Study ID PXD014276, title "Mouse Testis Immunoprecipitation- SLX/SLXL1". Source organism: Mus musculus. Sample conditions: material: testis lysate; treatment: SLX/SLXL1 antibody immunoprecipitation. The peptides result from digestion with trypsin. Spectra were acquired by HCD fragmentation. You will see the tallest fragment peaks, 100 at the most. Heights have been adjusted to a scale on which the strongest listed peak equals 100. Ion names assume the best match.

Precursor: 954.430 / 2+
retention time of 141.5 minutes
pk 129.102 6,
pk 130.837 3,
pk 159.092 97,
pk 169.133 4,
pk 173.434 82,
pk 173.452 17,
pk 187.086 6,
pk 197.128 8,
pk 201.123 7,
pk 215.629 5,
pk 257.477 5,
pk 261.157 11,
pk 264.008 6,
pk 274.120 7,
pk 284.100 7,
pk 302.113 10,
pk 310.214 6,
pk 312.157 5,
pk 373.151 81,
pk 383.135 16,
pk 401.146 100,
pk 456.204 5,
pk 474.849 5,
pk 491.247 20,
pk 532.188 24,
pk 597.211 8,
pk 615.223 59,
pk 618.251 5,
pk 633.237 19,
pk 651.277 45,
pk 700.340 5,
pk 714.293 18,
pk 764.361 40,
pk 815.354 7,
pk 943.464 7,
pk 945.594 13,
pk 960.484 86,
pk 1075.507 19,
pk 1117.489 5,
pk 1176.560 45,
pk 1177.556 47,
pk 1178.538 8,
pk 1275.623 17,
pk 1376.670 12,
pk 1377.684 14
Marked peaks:
y2 261.157
y4 491.247
y5 651.277
y6 764.361
y8 960.484
y9 1075.507
y10 1176.560
y11 1275.623
y12 1376.670
b3 401.146
b4 532.188
b5 633.237
y1-H2O 129.102
y8-NH3 943.464
b3-H2O 383.135
b5-H2O 615.223
b6-H2O 714.293
a3 373.151
internal PV-CO 169.133
internal PV 197.128
internal TV 201.123
internal DW-CO 274.120
internal DW 302.113
internal PVL 310.214
internal DPV 312.157
immonium W 159.092
y10 13C 1177.556
y12 13C 1377.684
What it could be:
#1 [Acetyl]-GDWMTVTDPVLC[Carbamidomethyl]TENK [99%]
Mods: acetylation on the N-terminus and carbamidomethylation on C12 | Molecular formula: C81H126N20O29S2 | Calculated monoisotopic mass: 1906.8441 Da | Share of listed intensity explained: 81% | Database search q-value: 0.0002 | From protein: Afadin- and alpha-actinin-binding protein (Ssx2ip, Q8VC66) | Location: 2-17 | Order not fixed by the main ion series: G1-W3, P9-V10, T13-E14, N15-K16